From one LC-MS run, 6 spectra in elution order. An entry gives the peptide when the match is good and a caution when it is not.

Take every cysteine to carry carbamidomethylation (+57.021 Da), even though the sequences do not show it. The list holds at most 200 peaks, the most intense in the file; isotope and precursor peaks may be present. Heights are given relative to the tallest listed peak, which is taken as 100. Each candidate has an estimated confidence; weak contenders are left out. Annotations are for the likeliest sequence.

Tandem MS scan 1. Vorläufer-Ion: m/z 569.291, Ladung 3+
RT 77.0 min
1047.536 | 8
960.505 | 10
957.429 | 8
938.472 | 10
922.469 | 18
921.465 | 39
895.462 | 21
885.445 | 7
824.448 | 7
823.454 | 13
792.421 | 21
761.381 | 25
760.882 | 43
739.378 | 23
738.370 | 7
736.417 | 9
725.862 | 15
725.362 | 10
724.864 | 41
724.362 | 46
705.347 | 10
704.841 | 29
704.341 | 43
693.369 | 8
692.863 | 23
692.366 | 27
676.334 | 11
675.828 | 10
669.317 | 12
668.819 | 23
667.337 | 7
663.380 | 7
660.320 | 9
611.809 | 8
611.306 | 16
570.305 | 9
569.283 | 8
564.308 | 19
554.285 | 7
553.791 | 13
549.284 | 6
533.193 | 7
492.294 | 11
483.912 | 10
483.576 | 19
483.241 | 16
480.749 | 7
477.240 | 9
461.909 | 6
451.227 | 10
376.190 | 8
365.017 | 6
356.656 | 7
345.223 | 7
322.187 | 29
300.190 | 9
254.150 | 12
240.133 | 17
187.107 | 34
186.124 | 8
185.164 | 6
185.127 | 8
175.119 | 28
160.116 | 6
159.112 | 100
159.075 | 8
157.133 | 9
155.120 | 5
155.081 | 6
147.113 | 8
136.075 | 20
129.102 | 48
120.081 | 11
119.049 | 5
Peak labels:
175.119 → y1+
345.223 → y3+
492.294 → y4+
736.417 → y6+
823.454 → y7+
960.505 → y8+
480.749 → y8++
1047.536 → y9+
675.828 → y12++
724.362 → y13++
483.241 → y13+++
159.075 → b2+
692.366 → y13-CH4SO++
240.133 → b3-H2O+
120.081 → imm F
483.576 → y13+++ iso1
483.912 → y13+++ iso2
676.334 → y12++ iso1
692.863 → y13-CH4SO++ iso1
693.369 → y13-CH4SO++ iso2
724.864 → y13++ iso1
725.362 → y13++ iso2
725.862 → y13++ iso3
Top candidate: ASVPGVM[Oxidation]SHSMIFAVR isolated at M+1
ID confidence: 98%

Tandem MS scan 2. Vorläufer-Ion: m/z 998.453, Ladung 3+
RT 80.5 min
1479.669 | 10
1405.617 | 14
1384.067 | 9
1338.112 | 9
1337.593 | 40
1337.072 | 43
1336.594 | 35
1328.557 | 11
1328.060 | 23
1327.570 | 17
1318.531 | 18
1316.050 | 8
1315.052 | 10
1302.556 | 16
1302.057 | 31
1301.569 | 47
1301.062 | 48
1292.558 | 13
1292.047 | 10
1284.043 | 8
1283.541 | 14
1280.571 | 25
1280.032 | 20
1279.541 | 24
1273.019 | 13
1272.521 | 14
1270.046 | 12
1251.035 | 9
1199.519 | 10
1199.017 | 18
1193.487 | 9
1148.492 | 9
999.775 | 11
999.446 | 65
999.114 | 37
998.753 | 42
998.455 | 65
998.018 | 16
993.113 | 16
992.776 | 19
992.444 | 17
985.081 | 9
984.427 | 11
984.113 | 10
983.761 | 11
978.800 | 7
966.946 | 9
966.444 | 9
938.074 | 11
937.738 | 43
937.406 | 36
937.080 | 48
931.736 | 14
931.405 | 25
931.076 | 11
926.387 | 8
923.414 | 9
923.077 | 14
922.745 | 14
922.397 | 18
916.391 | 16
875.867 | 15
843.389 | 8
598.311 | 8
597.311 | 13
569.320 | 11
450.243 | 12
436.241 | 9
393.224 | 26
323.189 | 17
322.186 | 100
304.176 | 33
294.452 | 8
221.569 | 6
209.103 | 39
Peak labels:
436.241 → y4+
1318.531 → y11+
875.867 → y15++
1148.492 → y20++
1199.017 → y21++
1301.062 → y23++
1336.594 → y24++
937.080 → y25+++
322.186 → b3+
393.224 → b4+
450.243 → b5+
597.311 → b6+
1279.541 → b23++
1292.047 → y23-H2O++
1327.570 → y24-H2O++
304.176 → b3-H2O+
569.320 → a6+
992.444 → p-H2O+++
209.103 → internal HA
323.189 → b3+ iso1
598.311 → b6+ iso1
937.406 → y25+++ iso1
937.738 → y25+++ iso2
938.074 → y25+++ iso3
992.776 → p-H2O+++ iso1
993.113 → p-H2O+++ iso2
1199.519 → y21++ iso1
1280.032 → b23++ iso1
1292.558 → y23-H2O++ iso1
1301.569 → y23++ iso1
Top candidate: AIHAGFTSVMIDASHHPFEENVETTSK with a calcium ion in place of two protons (+37.947 Da) (unlocalised)
ID confidence: 40%
Also possible: something unlisted, 60%

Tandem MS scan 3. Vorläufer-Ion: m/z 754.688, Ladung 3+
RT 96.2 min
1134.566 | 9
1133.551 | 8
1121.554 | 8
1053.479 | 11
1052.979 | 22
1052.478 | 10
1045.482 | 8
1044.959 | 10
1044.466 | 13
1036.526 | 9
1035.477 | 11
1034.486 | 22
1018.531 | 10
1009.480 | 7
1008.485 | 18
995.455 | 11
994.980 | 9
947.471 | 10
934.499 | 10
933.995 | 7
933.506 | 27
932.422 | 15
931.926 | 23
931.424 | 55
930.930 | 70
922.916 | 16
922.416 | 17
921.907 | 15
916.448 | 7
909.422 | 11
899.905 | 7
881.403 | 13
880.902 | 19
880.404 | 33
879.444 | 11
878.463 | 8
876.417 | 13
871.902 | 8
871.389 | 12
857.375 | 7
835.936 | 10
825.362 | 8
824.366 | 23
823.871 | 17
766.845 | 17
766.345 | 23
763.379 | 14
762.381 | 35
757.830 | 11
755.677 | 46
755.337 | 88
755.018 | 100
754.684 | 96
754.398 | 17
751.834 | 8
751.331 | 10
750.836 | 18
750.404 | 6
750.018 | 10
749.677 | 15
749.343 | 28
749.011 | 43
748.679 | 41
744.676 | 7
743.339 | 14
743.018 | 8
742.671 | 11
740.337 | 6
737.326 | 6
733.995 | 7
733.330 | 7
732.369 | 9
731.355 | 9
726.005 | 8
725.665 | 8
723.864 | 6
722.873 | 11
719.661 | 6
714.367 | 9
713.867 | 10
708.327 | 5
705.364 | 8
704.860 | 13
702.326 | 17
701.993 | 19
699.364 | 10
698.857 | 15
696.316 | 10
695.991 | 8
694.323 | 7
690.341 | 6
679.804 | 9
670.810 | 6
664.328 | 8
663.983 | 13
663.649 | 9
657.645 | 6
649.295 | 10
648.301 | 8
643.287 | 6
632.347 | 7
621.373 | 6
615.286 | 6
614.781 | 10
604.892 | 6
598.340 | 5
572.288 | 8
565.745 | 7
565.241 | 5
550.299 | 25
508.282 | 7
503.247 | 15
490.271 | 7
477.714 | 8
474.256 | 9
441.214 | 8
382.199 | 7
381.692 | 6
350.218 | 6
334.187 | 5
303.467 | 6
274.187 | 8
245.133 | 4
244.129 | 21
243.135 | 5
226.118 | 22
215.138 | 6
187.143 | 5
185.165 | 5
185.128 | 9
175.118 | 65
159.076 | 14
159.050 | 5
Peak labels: none
Top candidate: unassigned

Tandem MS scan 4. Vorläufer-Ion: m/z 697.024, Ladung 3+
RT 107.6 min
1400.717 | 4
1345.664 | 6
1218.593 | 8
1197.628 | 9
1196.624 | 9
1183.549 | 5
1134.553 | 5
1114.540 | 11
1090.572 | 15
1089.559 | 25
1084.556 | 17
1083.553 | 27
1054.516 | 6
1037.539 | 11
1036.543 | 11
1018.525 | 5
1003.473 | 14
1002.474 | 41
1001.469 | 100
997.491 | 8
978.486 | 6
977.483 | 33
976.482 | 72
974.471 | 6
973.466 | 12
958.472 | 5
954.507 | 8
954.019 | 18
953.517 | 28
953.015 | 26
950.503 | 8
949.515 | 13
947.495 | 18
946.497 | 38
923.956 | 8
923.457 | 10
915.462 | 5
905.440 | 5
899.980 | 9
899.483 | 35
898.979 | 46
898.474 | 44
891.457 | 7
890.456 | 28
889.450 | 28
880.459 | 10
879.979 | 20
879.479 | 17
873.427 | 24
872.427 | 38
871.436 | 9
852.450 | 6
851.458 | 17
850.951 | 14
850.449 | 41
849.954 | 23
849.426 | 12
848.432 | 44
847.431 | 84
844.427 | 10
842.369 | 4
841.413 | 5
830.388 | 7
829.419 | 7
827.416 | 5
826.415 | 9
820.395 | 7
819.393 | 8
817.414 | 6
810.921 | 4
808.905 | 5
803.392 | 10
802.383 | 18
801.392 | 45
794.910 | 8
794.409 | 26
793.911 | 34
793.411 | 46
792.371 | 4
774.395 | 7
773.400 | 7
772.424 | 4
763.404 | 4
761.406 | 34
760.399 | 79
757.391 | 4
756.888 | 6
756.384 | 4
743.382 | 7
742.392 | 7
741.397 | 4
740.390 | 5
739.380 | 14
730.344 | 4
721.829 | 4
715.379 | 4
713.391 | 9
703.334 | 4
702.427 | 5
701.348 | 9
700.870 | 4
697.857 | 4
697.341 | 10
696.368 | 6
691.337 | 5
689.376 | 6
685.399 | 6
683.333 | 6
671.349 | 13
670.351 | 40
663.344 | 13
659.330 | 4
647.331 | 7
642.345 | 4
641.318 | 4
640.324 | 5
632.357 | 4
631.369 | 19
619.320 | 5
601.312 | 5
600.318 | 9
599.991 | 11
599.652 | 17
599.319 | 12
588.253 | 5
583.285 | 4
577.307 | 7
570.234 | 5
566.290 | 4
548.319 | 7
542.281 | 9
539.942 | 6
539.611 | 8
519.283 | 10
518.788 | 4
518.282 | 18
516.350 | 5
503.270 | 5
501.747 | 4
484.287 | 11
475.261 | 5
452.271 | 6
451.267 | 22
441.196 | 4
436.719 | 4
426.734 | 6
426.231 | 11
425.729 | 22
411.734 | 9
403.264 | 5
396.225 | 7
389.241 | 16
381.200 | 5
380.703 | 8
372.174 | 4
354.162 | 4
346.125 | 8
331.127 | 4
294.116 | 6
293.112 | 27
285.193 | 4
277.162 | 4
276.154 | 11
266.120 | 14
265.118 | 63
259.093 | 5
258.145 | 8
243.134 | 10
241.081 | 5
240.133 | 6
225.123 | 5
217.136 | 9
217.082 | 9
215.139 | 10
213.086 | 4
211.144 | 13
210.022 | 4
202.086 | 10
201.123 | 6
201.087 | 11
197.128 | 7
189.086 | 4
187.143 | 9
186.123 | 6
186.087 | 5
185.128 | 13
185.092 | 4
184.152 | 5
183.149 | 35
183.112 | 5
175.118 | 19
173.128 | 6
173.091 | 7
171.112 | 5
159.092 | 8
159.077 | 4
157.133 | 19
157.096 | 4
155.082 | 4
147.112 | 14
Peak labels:
175.118 → y1+
451.267 → y3+
566.290 → y4+
663.344 → y5+
760.399 → y6+
380.703 → y6++
847.431 → y7+
946.497 → y8+
1083.553 → y9+
542.281 → y9++
1196.624 → y10+
1400.717 → y12+
700.870 → y12++
793.411 → y14++
849.954 → y15++
898.474 → y16++
599.319 → y16+++
293.112 → b2+
819.393 → b15++
742.392 → y6-H2O+
743.382 → y6-NH3+
829.419 → y7-H2O+
756.384 → y13-NH3++
265.118 → a2+
396.225 → internal PLGQ
266.120 → a2+ iso1
294.116 → b2+ iso1
452.271 → y3+ iso1
599.652 → y16+++ iso1
599.991 → y16+++ iso2
756.888 → y13-NH3++ iso1
757.391 → y13-NH3++ iso2
761.406 → y6+ iso1
793.911 → y14++ iso1
794.409 → y14++ iso2
794.910 → y14++ iso3
848.432 → y7+ iso1
850.449 → y15++ iso1
850.951 → y15++ iso2
851.458 → y15++ iso3
898.979 → y16++ iso1
899.483 → y16++ iso2
899.980 → y16++ iso3
947.495 → y8+ iso1
1084.556 → y9+ iso1
1197.628 → y10+ iso1
Top candidate: YEPLGQGFLHVSPPDLYR isolated at M+1
ID confidence: 99%

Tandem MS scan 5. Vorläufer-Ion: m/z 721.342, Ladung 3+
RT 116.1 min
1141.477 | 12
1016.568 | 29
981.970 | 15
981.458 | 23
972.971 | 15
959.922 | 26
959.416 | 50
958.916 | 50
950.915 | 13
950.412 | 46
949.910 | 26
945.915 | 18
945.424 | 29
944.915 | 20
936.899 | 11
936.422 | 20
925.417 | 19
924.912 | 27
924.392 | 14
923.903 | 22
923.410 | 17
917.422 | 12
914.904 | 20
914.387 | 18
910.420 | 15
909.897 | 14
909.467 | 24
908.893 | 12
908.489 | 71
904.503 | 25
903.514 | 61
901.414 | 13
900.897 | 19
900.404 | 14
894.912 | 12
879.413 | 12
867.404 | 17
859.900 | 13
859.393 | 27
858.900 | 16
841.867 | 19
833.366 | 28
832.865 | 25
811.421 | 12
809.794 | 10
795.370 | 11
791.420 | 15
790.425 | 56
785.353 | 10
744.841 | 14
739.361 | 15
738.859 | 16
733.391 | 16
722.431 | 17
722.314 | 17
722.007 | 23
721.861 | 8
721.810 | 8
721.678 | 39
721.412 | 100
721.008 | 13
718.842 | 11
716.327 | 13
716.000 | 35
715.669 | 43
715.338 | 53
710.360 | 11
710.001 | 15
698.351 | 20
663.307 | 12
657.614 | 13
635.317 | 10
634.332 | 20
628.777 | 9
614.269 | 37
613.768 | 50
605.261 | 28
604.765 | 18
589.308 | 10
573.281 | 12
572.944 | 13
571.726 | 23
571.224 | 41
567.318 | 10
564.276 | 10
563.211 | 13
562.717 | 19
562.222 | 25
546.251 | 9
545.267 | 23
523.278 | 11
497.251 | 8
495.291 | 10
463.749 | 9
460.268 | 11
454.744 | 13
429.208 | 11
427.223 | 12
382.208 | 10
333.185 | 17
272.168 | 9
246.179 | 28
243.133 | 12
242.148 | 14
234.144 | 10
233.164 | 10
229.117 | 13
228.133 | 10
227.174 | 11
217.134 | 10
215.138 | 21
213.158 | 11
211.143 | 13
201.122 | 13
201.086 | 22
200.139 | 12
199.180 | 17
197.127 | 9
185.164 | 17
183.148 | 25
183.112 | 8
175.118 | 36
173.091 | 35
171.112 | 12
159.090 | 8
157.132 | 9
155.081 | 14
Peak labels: none
Top candidate: not identified

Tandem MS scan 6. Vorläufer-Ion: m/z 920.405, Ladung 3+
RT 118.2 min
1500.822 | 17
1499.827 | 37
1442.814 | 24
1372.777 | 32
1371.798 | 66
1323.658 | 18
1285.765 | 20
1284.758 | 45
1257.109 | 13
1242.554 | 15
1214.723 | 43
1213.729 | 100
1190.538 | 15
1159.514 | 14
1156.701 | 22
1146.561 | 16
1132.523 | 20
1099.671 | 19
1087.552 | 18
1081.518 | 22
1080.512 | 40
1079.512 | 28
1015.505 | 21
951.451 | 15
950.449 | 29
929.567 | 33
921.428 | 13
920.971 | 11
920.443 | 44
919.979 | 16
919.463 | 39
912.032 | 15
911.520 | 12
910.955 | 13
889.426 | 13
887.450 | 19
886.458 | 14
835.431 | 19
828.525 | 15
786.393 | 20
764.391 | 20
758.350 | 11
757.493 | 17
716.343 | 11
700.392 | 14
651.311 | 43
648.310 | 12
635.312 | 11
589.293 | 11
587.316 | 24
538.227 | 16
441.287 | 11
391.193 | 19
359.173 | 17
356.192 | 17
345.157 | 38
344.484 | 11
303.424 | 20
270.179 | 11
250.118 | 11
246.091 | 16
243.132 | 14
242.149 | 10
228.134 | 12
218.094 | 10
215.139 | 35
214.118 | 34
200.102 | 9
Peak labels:
391.193 → y3+
538.227 → y4+
651.311 → y5+
764.391 → y6+
835.431 → y7+
950.449 → y8+
1079.512 → y9+
1242.554 → y10+
214.118 → b2+
345.157 → b3+
648.310 → b6+
587.316 → y5-CH4SO+
700.392 → y6-CH4SO+
886.458 → y8-CH4SO+
1015.505 → y9-CH4SO+
951.451 → y8+ iso1
1080.512 → y9+ iso1
1081.518 → y9+ iso2
Top candidate: NVMVGFMTWDGYNYEDAIIM[Oxidation]SER isolated at M+2
ID confidence: 95%
Also possible: NVMVGFMTWDGYN[Deamidated]YEDAIIM[Oxidation]SER isolated at M+1, 5%

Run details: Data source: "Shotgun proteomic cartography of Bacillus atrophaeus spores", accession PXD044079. organism=Bacillus atrophaeus ATCC 9372. Experimental condition: strain: ATCC 9372; material: spores; extract: SDS-PAGE single band, trypsin digest. Protease used: trypsin. The instrument in this experiment was Q Exactive HF.